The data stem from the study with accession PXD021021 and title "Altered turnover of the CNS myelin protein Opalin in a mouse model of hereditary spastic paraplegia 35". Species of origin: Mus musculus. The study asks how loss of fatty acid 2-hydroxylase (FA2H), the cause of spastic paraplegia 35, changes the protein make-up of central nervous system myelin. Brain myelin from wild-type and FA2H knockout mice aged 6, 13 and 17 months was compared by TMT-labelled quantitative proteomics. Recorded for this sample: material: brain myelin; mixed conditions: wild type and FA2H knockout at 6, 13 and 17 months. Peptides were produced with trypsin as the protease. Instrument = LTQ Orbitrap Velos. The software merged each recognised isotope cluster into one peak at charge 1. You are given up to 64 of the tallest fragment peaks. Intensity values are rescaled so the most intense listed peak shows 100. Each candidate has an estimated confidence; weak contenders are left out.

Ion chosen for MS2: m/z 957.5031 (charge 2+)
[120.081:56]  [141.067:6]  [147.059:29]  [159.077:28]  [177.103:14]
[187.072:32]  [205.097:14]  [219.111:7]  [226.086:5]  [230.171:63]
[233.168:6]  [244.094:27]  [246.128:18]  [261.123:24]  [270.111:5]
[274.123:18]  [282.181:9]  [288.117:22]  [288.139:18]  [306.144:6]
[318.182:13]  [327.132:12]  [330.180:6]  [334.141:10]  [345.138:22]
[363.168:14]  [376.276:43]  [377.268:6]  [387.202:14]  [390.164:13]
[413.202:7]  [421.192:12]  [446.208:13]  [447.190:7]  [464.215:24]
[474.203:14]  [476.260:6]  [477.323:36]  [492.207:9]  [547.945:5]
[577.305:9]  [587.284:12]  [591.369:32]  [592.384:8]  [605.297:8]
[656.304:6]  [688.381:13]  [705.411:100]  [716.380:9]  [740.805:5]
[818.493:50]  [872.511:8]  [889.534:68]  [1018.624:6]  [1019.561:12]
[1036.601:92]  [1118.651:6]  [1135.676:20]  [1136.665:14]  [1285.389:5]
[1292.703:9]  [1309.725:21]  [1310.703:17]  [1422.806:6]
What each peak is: 376.276 y1 +K(+229.16), 477.323 y2 +T, 591.369 y3 +N, 705.411 y4 +N, 818.493 y5 +I, 889.534 y6 +A, 1036.601 y7 +F, 1135.676 y8 +V, 1309.725 y9 +C(+71.04), 1422.806 y10 +L, 159.077 b2 +TG, 288.117 b3 +E, 345.138 b4 +G, 492.207 b5 +F, 605.297 b6 +L, 688.381 y4-NH3, 872.511 y6-NH3, 1019.561 y7-NH3, 1118.651 y8-NH3, 1292.703 y9-NH3, 141.067 b2-H2O, 270.111 b3-H2O, 327.132 b4-H2O, 474.203 b5-H2O, 587.284 b6-H2O, 464.215 a5, 177.103 internal GF-CO, 187.072 internal GE, 205.097 internal GF, 244.094 internal GEG, 246.128 internal C(+71.04)V-CO, 274.123 internal C(+71.04)V, 288.139 internal LC(+71.04), 318.182 internal GFL, 334.141 internal EGF, 421.192 internal C(+71.04)VF, 120.081 imm. F, 230.171 whole tag
Suggested sequence: TGEGFLC(+71.04)VFAINNTK(+229.16) (confidence 99%)
Molecular formula: C83[13C]4H137N20[15N]O25S; Precursor error: -0.2 ppm; Intensity explained: 79%; Neutral mass: 1912.992 Da; Order not shown by the fragments: T1-G2